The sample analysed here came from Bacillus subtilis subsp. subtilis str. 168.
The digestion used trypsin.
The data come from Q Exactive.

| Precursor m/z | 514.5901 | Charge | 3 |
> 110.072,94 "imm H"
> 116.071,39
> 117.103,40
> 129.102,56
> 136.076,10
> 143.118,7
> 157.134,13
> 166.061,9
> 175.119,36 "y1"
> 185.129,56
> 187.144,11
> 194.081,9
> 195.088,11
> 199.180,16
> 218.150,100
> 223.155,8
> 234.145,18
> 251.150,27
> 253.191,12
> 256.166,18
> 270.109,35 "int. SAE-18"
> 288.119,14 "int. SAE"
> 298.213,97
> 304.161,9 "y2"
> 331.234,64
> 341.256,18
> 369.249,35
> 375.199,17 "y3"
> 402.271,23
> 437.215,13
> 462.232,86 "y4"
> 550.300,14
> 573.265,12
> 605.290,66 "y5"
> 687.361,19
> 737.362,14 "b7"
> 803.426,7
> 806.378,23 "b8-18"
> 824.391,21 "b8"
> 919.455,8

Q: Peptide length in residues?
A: 14 residues long.

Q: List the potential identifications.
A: NIIHGSDSLE[+14.0157]SAER
Match probability: 0.90

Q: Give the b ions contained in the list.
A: b7 and b8.

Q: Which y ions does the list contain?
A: y1, y2, y3, y4 and y5.

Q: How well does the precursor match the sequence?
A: The deviation from the calculated m/z of 514.5900 is +0.2 ppm.